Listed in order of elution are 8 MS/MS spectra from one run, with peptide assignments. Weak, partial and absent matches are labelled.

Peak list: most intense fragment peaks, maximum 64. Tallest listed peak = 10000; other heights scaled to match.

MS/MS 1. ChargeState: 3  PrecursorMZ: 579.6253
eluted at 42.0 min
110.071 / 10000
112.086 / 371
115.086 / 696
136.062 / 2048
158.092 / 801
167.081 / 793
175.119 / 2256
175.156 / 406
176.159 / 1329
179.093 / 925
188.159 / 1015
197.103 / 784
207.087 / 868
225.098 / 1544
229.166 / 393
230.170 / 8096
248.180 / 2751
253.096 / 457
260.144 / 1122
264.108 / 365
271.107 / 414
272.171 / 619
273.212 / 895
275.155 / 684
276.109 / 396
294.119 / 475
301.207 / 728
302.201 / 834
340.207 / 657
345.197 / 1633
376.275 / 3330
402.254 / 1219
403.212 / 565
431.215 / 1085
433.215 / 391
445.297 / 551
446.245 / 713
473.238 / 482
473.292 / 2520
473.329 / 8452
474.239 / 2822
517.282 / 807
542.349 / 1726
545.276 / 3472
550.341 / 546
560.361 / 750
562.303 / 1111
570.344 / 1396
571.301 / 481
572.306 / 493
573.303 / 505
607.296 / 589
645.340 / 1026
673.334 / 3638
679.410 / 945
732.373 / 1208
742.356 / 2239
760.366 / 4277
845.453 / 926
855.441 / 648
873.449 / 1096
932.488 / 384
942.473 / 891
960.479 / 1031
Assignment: (+229.16)-DEAQSLSHS(+79.97)PK(+229.16)
Estimated confidence: 0.98
Chemical formula: C65[13C]8H120N17[15N]2O27P
Calculated mass: 1735.8548 Da
Backbone bonds with an ion: 9 of 10
Taxon: Homo sapiens
Explained peaks: H immonium = 110.071, y2 = 473.329, tag ion = 230.170, b5 = 760.366, b4 = 673.334, b3 = 545.276, y1 = 376.275, b2 = 474.239, b5-H2O = 742.356, y3-H3PO4 = 542.349, b1 = 345.197, internal SH = 225.098, a5 = 732.373, b6 = 873.449, b7 = 960.479, a4 = 645.340, y4-H3PO4 = 679.410, a6 = 845.453, b7-H2O = 942.473, internal SH-H2O = 207.087, a3 = 517.282, internal SH-CO = 197.103, a2 = 446.245, y4-H3PO4++ = 340.207, b6-H2O = 855.441, a7 = 932.488

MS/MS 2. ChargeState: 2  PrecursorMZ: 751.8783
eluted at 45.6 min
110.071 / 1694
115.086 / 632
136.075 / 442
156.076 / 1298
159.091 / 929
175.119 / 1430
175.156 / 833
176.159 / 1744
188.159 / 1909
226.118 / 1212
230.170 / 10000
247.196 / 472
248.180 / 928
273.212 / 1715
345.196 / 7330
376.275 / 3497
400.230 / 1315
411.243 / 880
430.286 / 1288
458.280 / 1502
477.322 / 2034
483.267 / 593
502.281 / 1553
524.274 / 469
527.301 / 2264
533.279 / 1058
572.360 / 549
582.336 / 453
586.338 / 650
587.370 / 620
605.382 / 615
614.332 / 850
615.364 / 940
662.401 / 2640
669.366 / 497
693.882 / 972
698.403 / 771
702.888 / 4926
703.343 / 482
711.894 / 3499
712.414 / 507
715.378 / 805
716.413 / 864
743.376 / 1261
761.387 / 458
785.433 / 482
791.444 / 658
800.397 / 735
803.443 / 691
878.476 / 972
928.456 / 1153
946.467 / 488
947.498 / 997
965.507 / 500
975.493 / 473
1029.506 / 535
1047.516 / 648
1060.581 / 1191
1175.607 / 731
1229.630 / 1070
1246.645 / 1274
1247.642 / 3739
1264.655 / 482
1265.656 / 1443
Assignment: (+229.16)-DLS(+79.97)SEGQTK(+229.16)
Estimated confidence: 0.98
Chemical formula: C54[13C]8H106N13[15N]2O25P
Calculated mass: 1501.7431 Da
Backbone bonds with an ion: 8 of 8
Taxon: Homo sapiens
Explained peaks: tag ion = 230.170, b1 = 345.196, p-H3PO4++ = 702.888, y1 = 376.275, y4 = 662.401, b3-H3PO4 = 527.301, y2 = 477.322, b2 = 458.280, a2 = 430.286, y8-H3PO4 = 1060.581, b7-H3PO4 = 928.456, y7-H3PO4 = 947.498, y6 = 878.476, b4-H3PO4 = 614.332, b6-H3PO4 = 800.397, y5 = 791.444, y3-H2O = 587.370, y3 = 605.382, b8-H3PO4 = 1029.506

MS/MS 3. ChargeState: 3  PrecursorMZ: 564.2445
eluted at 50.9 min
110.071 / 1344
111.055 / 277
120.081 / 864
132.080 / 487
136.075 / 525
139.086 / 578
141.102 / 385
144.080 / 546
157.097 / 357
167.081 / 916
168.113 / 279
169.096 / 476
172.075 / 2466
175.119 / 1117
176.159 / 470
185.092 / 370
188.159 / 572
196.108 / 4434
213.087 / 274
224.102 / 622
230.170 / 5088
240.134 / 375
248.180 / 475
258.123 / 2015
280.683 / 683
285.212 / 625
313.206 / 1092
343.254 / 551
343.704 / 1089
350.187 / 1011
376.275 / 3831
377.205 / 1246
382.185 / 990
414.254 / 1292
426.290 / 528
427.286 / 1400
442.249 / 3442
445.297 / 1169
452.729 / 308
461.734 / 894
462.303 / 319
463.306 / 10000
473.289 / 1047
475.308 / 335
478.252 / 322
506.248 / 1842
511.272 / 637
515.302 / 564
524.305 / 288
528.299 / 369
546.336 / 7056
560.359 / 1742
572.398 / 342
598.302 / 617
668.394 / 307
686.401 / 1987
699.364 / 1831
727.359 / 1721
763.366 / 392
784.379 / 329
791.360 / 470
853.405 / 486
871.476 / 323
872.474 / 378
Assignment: (+229.16)-M(+15.99)ES(+79.97)SFGS(+79.97)PSK(+229.16)
Estimated confidence: 0.60
Other contenders: (+229.16)-M(+15.99)ESS(+79.97)FGS(+79.97)PSK(+229.16), 0.35
The fragments leave the site open.
Taxon: Homo sapiens
Explained peaks, taking the likeliest candidate: y2 = 463.306, tag ion = 230.170, y1 = 376.275, b2-CH4SO = 442.249, y5-H3PO4 = 686.401, b2 = 506.248, y3 = 560.359, y4 = 727.359, b1 = 377.205, y2-H2O = 445.297, y5-H3PO4++ = 343.704, F immonium = 120.081, y3++ = 280.683, y5 = 784.379, a2 = 478.252

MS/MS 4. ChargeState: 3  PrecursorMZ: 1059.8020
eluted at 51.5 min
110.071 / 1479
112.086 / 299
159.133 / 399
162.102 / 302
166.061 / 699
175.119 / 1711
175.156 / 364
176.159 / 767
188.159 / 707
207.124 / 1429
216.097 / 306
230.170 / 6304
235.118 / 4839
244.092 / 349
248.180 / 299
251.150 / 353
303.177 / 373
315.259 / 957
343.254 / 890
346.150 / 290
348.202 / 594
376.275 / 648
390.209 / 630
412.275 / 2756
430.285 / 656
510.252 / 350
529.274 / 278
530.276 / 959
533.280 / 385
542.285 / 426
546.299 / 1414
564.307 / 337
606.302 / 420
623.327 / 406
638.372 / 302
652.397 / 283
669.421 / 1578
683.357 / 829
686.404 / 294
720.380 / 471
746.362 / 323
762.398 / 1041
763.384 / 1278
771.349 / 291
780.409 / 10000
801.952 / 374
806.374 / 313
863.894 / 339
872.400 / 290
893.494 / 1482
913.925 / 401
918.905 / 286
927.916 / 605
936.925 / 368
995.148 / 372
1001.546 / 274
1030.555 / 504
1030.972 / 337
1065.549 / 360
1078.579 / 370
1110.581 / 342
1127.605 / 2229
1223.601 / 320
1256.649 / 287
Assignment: (+229.16)-LS(+79.97)PERSSDS(+79.97)ESNENEPHLPHGVSQR
Estimated confidence: 0.45
Other contenders: (+229.16)-LS(+79.97)PERSSDSES(+79.97)NENEPHLPHGVSQR, 0.40
The fragments leave the site open.
Taxon: Homo sapiens
Explained peaks, taking the likeliest candidate: y7 = 780.409, tag ion = 230.170, internal PH = 235.118, b2-H3PO4 = 412.275, y10 = 1127.605, y1 = 175.119, y8 = 893.494, H immonium = 110.071, internal PH-CO = 207.124, y5 = 546.299, y7-NH3 = 763.384, y7-H2O = 762.398, a1 = 315.259, b1 = 343.254, y6 = 683.357, y3 = 390.209, internal PHL = 348.202, y9 = 1030.555, b8-H3PO4++ = 542.285, internal PHGVSQ = 606.302, y2 = 303.177, internal HL = 251.150, b2 = 510.252, internal NE = 244.092, y10-NH3 = 1110.581, y10++ = 564.307, internal SQ = 216.097, b4-H3PO4 = 638.372, R-NH3 immonium = 112.086, y11 = 1256.649, y5-NH3 = 529.274

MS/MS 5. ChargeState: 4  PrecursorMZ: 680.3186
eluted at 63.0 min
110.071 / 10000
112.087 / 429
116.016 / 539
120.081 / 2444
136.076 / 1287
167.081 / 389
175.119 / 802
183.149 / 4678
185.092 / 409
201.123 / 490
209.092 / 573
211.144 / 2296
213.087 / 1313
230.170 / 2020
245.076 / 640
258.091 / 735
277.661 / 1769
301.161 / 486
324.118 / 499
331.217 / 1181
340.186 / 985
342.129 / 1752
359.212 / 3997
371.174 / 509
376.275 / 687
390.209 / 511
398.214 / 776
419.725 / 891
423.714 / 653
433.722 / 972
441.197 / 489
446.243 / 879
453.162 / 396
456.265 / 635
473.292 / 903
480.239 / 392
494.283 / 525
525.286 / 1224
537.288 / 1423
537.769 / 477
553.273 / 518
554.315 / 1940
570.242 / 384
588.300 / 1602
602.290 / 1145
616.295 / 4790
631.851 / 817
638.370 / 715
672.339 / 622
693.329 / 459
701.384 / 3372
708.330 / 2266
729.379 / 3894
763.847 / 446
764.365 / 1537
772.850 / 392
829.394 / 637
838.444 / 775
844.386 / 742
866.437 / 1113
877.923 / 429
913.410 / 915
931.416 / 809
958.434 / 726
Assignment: (+229.16)-EPC(+57.02)LHPLEPDEVEYEPRGS(+79.97)R
Estimated confidence: 0.95
Chemical formula: C111[13C]4H178N30[15N]O41PS
Calculated mass: 2717.2359 Da
Backbone bonds with an ion: 6 of 19
Taxon: Homo sapiens
Explained peaks: H immonium = 110.071, b3 = 616.295, internal PL-CO = 183.149, b1 = 359.212, b4 = 729.379, a4 = 701.384, internal PL = 211.144, y12-H3PO4++ = 708.330, tag ion = 230.170, y5-H3PO4 = 554.315, y5-H3PO4++ = 277.661, internal EPD = 342.129, a3 = 588.300, internal PD = 213.087, Y immonium = 136.076, a1 = 331.217, y10-H3PO4++ = 602.290, b5 = 866.437, internal PLE = 340.186, b5++ = 433.722, y1 = 175.119, a5 = 838.444, internal PC(+57.02) = 258.091, y7-H3PO4++ = 423.714, internal DE = 245.076, y14-H3PO4++ = 829.394, b2 = 456.265, internal PC(+57.02)L = 371.174, internal EPD-H2O = 324.118, internal PDEV = 441.197, y3-H3PO4 = 301.161, y9-H3PO4++ = 537.769, R-NH3 immonium = 112.087, y15-H3PO4++ = 877.923, internal PD-CO = 185.092, y13-H3PO4++ = 772.850, internal PDEVE = 570.242

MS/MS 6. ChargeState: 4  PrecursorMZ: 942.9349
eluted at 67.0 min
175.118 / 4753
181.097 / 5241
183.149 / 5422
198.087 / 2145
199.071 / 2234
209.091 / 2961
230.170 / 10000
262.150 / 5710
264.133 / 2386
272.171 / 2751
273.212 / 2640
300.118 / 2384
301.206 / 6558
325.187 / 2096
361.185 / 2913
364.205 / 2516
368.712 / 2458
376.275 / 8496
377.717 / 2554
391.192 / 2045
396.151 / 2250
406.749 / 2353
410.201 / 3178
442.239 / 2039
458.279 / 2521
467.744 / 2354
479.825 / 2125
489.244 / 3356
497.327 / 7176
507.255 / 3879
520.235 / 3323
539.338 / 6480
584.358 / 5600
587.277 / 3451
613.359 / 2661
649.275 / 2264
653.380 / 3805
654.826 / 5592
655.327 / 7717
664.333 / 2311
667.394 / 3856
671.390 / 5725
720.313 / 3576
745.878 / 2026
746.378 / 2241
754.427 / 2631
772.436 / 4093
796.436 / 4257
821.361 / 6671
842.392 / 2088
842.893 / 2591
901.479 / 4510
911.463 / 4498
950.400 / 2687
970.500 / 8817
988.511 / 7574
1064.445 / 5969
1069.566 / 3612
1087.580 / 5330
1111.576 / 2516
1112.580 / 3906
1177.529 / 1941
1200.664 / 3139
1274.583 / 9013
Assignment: (+229.16)-APVSSTESVIQSNT(+79.97)PT(+79.97)PPPSQPLNETAEEESR
Estimated confidence: 0.50
Other contenders: (+229.16)-APVSSTESVIQS(+79.97)NT(+79.97)PTPPPSQPLNETAEEESR, 0.20; (+229.16)-APVSSTESVIQS(+79.97)NTPT(+79.97)PPPSQPLNETAEEESR, 0.20
The fragments leave the site open.
Taxon: Homo sapiens
Explained peaks, taking the likeliest candidate: tag ion = 230.170, y11 = 1274.583, b8-H2O = 970.500, b8 = 988.511, b3 = 497.327, y7 = 821.361, b1 = 301.206, y9 = 1064.445, b5 = 671.390, y2 = 262.150, b4 = 584.358, b9 = 1087.580, y1 = 175.118, b7 = 901.479, b6 = 772.436, internal PPPSQ = 507.255, b5-H2O = 653.380, b9-H2O = 1069.566, y6 = 720.313, y4 = 520.235, internal PPSQ = 410.201, b10 = 1200.664, y8 = 950.400, a1 = 273.212, b6-H2O = 754.427, y15++ isotope = 842.893, y5 = 649.275, internal PLN = 325.187, y15++ = 842.392, y3 = 391.192, y10 = 1177.529

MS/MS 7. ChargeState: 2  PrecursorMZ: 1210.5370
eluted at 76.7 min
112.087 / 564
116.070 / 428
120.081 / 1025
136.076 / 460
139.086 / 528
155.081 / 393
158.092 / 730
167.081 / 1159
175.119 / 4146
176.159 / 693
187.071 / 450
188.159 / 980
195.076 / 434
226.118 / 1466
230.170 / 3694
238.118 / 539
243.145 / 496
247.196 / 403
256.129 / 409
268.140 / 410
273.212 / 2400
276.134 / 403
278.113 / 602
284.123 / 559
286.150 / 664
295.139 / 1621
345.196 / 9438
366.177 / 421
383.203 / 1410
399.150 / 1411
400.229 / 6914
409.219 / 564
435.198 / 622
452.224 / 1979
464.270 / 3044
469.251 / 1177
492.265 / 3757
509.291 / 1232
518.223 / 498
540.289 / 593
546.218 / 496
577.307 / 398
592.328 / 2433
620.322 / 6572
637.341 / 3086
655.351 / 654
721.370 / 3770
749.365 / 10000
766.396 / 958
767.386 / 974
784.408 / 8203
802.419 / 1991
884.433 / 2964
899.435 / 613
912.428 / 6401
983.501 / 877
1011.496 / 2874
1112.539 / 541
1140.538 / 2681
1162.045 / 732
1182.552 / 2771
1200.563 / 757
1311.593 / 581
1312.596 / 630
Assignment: (+229.16)-DFQEYVEPGEDFPAS(+79.97)PQR
Estimated confidence: 0.99
Chemical formula: C102[13C]4H152N24[15N]O38P
Calculated mass: 2419.0572 Da
Backbone bonds with an ion: 9 of 17
Taxon: Homo sapiens
Explained peaks: b4 = 749.365, b1 = 345.196, y7-H3PO4 = 784.408, y3 = 400.229, b3 = 620.322, b5 = 912.428, y1 = 175.119, a4 = 721.370, b2 = 492.265, tag ion = 230.170, y6-H3PO4 = 637.341, a2 = 464.270, a5 = 884.433, b6 = 1011.496, y11-H3PO4 = 1182.552, b7 = 1140.538, a3 = 592.328, internal PQ = 226.118, internal PGED = 399.150, y3-NH3 = 383.203, y4-H3PO4 = 469.251, F immonium = 120.081, a6 = 983.501, y1-NH3 = 158.092, y2-NH3 = 286.150, y12-H3PO4 isotope = 1312.596, y8-H3PO4 = 899.435, y5-H3PO4 = 540.289, y12-H3PO4 = 1311.593, R-NH3 immonium = 112.087, internal EPG = 284.123, a7 = 1112.539, internal PGEDF = 546.218, Y immonium = 136.076, internal GE = 187.071, internal FQ = 276.134, internal PG = 155.081

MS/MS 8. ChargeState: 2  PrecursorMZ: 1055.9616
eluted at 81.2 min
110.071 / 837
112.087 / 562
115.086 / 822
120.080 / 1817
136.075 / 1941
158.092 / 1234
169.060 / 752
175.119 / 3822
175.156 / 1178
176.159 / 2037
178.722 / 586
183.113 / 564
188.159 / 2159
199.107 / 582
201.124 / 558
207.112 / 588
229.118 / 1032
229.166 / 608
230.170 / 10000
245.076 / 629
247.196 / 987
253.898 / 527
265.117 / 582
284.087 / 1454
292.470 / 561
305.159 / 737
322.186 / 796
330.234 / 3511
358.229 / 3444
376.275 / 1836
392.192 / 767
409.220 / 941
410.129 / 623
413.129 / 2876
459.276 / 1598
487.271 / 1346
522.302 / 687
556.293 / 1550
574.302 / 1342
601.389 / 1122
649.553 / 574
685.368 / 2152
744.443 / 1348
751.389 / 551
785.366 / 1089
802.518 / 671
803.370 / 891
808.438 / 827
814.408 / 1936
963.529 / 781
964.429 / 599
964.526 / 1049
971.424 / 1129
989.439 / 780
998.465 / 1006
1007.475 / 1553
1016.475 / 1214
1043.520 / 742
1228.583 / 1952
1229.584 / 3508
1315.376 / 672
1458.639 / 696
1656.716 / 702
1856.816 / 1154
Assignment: (+229.16)-QES(+79.97)GGDGEVEEYLSFR
Estimated confidence: 0.99
Chemical formula: C84[13C]4H133N21[15N]O36P
Calculated mass: 2109.9095 Da
Backbone bonds with an ion: 9 of 15
Taxon: Homo sapiens
Explained peaks: tag ion = 230.170, y1 = 175.119, a1 = 330.234, b1 = 358.229, y5 = 685.368, y10 = 1228.583, Y immonium = 136.075, y6 = 814.408, F immonium = 120.080, a2 = 459.276, b3-H3PO4 = 556.293, b2 = 487.271, y1-NH3 = 158.092, b8-H3PO4 = 971.424, b6-H3PO4 = 785.366, y3 = 409.220, y2 = 322.186, y3-NH3 = 392.192, y2-NH3 = 305.159, y4 = 522.302, R-NH3 immonium = 112.087

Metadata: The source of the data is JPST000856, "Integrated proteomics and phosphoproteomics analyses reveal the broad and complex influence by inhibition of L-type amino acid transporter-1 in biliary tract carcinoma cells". The sample is from Homo sapiens. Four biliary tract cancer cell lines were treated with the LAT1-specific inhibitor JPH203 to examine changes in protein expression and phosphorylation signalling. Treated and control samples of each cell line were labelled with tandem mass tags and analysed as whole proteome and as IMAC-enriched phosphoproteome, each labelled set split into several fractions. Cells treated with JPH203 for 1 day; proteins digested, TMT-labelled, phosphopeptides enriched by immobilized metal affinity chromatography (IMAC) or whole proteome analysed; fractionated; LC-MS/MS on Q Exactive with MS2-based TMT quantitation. Conditions of this sample: strain: KKU-100; material: biliary tract cancer cells; extract: IMAC phosphopeptide enrichment. Proteolysis was carried out with trypsin. Instrument | Q Exactive.